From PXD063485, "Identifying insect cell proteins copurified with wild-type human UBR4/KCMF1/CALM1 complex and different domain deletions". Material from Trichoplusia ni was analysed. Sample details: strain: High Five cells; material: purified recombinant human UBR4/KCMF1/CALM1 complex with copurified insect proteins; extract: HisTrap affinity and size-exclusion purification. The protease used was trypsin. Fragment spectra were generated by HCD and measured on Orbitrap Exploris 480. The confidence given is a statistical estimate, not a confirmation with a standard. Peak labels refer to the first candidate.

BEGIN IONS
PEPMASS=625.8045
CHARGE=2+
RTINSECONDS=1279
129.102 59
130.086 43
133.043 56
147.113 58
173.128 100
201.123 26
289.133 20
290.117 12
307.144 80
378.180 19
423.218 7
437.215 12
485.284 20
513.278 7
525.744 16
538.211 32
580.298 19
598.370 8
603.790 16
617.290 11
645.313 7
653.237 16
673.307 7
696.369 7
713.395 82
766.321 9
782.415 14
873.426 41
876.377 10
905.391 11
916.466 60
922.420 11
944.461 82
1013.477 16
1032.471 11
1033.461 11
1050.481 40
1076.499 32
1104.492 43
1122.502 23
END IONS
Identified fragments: 173.128 = a2, 713.395 = b6, 944.461 = b8, 307.144 = y2, 916.466 = a8, 129.102 = y1-H2O, 147.113 = y1, 133.043 = immonium C(cam), 130.086 = y1-NH3, 1104.492 = b9, 873.426 = b7, 1050.481 = y8, 1076.499 = a9, 538.211 = y4, 201.123 = b2, 485.284 = b4, 289.133 = y2-H2O, 378.180 = y3, 653.237 = y5, 525.744 = y8++, 290.117 = y2-NH3, 437.215 = b7++, 905.391 = y7-NH3, 1032.471 = y8-H2O, 1033.461 = y8-NH3, 922.420 = y7, 617.290 = parent-NH3++, 766.321 = y6, 598.370 = b5, 513.278 = int QRID, 696.369 = b6-NH3
Peptide call: TVQRIDC[+57.0215]AC[+57.0215]K 0.99
Modified residues: carbamidomethylation on C7 and carbamidomethylation on C9
Monoisotopic mass: 1249.5907 Da
Backbone bonds with an ion: 8 of 9
Protein: Brain tumor protein-like (LOC113508404, A0A7E5X1Z5)
Protein positions: 307-316
Protein's organism: Trichoplusia ni
Observed mass: 1249.594 Da